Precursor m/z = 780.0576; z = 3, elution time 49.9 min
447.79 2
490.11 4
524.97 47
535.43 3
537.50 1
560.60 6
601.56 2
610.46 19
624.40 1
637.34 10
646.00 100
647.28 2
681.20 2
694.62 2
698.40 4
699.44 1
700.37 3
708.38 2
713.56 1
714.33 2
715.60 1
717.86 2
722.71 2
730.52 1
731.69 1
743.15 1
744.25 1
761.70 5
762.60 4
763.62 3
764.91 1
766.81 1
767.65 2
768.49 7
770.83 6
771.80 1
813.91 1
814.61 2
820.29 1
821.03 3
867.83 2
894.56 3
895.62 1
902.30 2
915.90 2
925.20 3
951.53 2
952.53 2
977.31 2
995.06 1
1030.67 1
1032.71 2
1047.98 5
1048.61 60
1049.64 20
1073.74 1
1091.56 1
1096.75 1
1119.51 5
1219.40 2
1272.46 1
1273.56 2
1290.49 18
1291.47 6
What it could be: {"TPYGAPINYNQAPGPVYTTSAR": 0.99}
PTMs: none | Monoisotopic mass: 2337.1390 Da | Error: +5.1 ppm | Explained intensity: 78% | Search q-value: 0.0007 | Residues the ladder does not order: T1-A5, P6-I7, N8-Y9, N10-Q11, P15-V16, T18-R22
Explained peaks: 490.11 b5+ | 524.97 y10++ | 535.43 y5+ | 560.60 y11++ | 610.46 b11++ | 646.00 b12++ | 698.40 y6+ | 699.44 y6+ iso1 | 700.37 b7+ | 821.03 b16++ | 894.56 y8+ | 895.62 y8+ iso1 | 925.20 y17++ | 951.53 y9+ | 952.53 y9+ iso1 | 977.31 b9+ | 1048.61 y10+ | 1049.64 y10+ iso1 | 1119.51 y11+ | 1219.40 b11+ | 1273.56 b12-NH3+ | 1290.49 b12+ | 1291.47 b12+ iso1

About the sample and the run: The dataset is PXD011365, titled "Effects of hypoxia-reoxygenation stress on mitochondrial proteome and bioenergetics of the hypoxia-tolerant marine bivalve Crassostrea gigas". The sample comes from Magallana gigas. Sample conditions: material: gill mitochondria. Enzymatic digestion was performed using trypsin. Peptides were fragmented with CID. Low-resolution MS/MS; allow 0.5 m/z on fragment masses.